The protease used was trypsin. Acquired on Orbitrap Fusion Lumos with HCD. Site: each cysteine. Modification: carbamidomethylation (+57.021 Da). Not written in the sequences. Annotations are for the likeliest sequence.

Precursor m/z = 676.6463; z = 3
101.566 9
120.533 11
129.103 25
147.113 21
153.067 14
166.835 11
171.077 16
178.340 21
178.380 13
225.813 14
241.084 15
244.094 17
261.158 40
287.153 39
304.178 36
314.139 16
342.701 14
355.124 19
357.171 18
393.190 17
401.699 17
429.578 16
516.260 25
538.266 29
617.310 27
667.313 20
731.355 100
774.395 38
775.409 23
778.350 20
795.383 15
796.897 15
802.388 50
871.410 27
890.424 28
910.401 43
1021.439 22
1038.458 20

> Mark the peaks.
147.113: y1 | 261.158: y2 | 538.266: y4 | 667.313: y5 | 910.401: y7 | 1038.458: y8 | 304.178: b2 | 516.260: b4 | 617.310: b5 | 731.355: b6 | 802.388: b7 | 401.699: b7++ | 129.103: y1-H2O | 778.350: y6-NH3 | 1021.439: y8-NH3 | 287.153: b2-NH3 | 357.171: b6-H2O++ | 393.190: b7-NH3++ | 871.410: b8-H2O | 774.395: a7 | 244.094: internal-QD | 314.139: internal-PDT

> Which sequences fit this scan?
FRPDTNASTQDQENYNK [very strong, 99%]

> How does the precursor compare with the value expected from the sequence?
Taking 676.6400 as the calculated m/z, the error equals +9.4 ppm.

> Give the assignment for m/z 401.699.
That peak, m/z 401.699, is b7++: the first 7 residues (FRPDTNA), charge 2+.

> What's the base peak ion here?
The signal at m/z 731.355 is annotated b6: the first 6 residues (FRPDTN), charge 1+.